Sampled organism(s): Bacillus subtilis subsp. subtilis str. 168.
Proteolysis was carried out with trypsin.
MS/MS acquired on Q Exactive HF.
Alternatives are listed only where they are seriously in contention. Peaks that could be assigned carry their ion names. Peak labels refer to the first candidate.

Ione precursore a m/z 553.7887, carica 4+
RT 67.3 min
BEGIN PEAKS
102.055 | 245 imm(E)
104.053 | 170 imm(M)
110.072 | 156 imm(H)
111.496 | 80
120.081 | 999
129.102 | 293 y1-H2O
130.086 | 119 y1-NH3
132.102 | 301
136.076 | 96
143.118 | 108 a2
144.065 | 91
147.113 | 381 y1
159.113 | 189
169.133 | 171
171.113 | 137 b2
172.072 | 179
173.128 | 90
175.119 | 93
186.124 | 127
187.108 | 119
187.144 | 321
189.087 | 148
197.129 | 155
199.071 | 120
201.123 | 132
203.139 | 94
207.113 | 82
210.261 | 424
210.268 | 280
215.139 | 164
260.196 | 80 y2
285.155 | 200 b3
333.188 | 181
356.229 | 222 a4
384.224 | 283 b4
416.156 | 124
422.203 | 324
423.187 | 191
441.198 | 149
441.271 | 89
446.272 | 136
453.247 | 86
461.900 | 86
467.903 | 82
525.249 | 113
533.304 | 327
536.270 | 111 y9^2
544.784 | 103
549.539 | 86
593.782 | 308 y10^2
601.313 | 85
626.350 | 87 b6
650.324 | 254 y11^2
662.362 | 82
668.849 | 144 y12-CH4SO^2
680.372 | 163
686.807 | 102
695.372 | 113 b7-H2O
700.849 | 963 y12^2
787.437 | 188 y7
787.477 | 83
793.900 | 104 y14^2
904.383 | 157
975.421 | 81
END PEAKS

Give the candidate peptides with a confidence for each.
LGNVLESVTLDM(ox)HPEVAMIK, 98%

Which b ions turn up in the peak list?
b2, b3, b4 and b6.

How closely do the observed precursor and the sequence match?
The m/z should be 553.7893 in theory, so the error is -1.0 ppm.

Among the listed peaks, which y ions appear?
y1, y2, y7, y9, y10, y11, y12 and y14.

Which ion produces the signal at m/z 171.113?
Ion: b2. m/z: 171.113. Corresponds to the first 2 residues (LG), charge 1+.